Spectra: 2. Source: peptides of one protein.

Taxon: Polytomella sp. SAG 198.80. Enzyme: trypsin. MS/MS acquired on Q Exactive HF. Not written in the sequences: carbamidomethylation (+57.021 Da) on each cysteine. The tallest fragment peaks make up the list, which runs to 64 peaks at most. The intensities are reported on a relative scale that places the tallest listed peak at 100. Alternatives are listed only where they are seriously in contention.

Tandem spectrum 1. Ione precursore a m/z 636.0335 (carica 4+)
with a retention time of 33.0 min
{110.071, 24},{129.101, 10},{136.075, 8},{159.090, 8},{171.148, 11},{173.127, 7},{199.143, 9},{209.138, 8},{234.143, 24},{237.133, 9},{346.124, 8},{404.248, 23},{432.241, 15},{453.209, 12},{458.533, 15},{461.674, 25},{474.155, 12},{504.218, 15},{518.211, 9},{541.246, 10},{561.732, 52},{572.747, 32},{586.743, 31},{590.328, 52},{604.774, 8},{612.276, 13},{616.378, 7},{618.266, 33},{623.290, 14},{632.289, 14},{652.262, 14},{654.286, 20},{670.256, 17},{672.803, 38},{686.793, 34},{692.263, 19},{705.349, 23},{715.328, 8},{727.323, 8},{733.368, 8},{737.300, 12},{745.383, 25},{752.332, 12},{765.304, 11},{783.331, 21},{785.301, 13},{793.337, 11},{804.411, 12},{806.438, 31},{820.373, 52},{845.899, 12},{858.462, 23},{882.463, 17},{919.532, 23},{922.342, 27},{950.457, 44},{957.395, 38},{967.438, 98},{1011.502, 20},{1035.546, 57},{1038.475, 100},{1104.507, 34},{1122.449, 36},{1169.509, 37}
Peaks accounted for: y2 = 234.143, y4 = 404.248, y5 = 590.328, y6 = 705.349, y7 = 820.373, y8 = 967.438, y9 = 1038.475, y10 = 1169.509, y14+++ = 541.246, b4 = 453.209, b7 = 783.331, b9++ = 504.218, b10 = 1122.449, b10++ = 561.732, b11++ = 618.266, b12++ = 686.793, b13++ = 752.332, y1-H2O = 129.101, a2 = 173.127, DDWG internal = 474.155, immonium H = 110.071, immonium W = 159.090
Shortlist:
#1 VTHN[+0.9840]GLCHSDLHMAFDDWGISK 0.95

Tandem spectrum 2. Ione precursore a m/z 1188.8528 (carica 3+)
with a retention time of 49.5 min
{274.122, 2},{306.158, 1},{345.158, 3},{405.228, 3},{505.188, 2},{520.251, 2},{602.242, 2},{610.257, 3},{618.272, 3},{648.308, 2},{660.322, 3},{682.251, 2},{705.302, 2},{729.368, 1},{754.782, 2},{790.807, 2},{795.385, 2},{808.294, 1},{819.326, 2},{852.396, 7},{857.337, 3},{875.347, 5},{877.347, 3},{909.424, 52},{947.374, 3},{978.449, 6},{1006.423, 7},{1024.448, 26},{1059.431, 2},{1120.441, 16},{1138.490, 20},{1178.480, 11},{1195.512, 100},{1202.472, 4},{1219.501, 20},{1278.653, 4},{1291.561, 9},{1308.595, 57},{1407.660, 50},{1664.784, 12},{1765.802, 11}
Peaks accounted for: y2 = 306.158, y3 = 405.228, y4 = 520.251, y5 = 648.308, y6 = 795.385, y7 = 852.396, y8 = 909.424, y9 = 1024.448, y10 = 1138.490, y11 = 1195.512, y12 = 1308.595, y13 = 1407.660, y16 = 1664.784, b2 = 274.122, b3 = 345.158, b4 = 505.188, b5 = 618.272, b6 = 705.302, b8 = 877.347, b10 = 1120.441, b11 = 1219.501, y9-H2O = 1006.423, y11-NH3 = 1178.480, y12-NH3 = 1291.561, b11-NH3 = 1202.472
Shortlist:
#1 CLACLSGDENVCEAGYTGSIVLGNN[+0.9840]GGFQDVMR 0.99

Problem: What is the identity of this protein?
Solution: Enoyl reductase (ER) domain-containing protein (PPAR00522_LOCUS15430, A0A7S0VAU5, Polytomella parva).

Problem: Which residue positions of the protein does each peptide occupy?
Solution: VTHNGLCHSDLHMAFDDWGISK (115-136), CLACLSGDENVCEAGYTGSIVLGNNGGFQDVMR (177-209).

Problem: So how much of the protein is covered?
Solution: They cover 55 of 425 residues (13%).